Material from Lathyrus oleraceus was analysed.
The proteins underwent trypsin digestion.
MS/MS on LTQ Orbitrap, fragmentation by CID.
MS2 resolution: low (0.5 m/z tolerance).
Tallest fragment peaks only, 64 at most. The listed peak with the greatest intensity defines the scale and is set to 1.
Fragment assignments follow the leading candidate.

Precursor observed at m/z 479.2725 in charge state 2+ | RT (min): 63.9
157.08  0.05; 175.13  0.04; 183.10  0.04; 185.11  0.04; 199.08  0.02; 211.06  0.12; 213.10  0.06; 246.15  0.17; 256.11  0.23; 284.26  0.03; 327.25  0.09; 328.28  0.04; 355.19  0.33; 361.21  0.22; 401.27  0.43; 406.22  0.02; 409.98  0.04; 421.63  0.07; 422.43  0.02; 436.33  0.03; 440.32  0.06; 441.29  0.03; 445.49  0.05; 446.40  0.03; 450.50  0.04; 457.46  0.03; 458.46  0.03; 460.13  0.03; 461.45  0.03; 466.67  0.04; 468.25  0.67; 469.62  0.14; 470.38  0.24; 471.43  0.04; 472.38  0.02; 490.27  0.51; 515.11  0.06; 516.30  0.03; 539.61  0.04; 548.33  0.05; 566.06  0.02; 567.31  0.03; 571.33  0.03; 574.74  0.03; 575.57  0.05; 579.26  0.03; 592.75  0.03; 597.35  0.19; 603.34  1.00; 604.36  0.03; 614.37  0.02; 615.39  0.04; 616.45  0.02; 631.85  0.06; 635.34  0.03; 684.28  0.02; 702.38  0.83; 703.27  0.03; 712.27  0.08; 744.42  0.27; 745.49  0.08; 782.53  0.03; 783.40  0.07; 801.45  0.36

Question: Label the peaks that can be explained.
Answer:
175.13 y(1)+
246.15 y(2)+
256.11 b(3)+
327.25 a(4)+
355.19 b(4)+
361.21 y(3)+
401.27 y(7)++
440.32 a(5)+
468.25 b(5)+
470.38 p-H2O++
490.27 y(4)+
579.26 b(6)-H2O+
597.35 b(6)+
603.34 y(5)+
604.36 y(5)+ isotope
702.38 y(6)+
703.27 y(6)+ isotope
712.27 b(7)+
801.45 y(7)+

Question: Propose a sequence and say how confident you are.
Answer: GVVVLEDAR
Confidence: near certain, 99%

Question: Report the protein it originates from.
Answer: Leghemoglobin-1 (KIW84_030843, A0A9D4XTH0, Pisum sativum), residues 81 to 89.

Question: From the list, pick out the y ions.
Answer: y1, y2, y3, y4, y5, y6 and y7.

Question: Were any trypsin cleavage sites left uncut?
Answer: Zero missed sites.

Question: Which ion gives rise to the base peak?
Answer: The m/z 603.34 peak is y(5)+, meaning the last 5 residues (LEDAR), charge 1+.